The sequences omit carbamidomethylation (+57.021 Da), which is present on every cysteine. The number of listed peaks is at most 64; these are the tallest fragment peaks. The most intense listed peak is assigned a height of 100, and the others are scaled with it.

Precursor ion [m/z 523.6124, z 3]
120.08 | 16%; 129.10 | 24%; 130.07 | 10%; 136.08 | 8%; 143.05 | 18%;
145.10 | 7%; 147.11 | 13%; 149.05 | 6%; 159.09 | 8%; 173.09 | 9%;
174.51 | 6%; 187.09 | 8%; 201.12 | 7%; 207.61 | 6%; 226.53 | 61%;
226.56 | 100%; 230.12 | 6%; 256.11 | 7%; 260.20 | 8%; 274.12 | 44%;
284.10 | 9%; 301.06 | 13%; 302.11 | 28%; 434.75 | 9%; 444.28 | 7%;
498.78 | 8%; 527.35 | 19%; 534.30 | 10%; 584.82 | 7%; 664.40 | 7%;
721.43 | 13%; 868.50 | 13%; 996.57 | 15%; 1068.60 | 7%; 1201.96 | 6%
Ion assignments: 147.11 (y(1)) | 260.20 (y(2)) | 527.35 (y(5)) | 721.43 (y(7)) | 868.50 (y(8)) | 434.75 (y(8)++) | 996.57 (y(10)) | 498.78 (y(10)++) | 534.30 (y(11)++) | 584.82 (y(12)++) | 302.11 (b(2)) | 129.10 (y(1)-H2O) | 284.10 (b(2)-H2O) | 274.12 (a(2)) | 145.10 (int TA-CO) | 173.09 (int TA) | 201.12 (int VT) | 120.08 (imm(F)) | 159.09 (imm(W))
Proposed peptide: DWVTAGAFGHPAVLK
Probability: 99%
Calculated mass: 1567.8147 Da
Mass error: +0.4 ppm
Matched intensity: 49%
Cleavages seen: 9 of 14
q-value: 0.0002
Residues whose order the peaks leave open: D1-W2, G6-A7, G9-H10, P11-V13

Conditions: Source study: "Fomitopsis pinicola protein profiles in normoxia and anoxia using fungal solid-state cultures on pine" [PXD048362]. Species of origin: Fomitopsis pinicola. Proteolytic enzyme: trypsin. The data come from Orbitrap Exploris 480.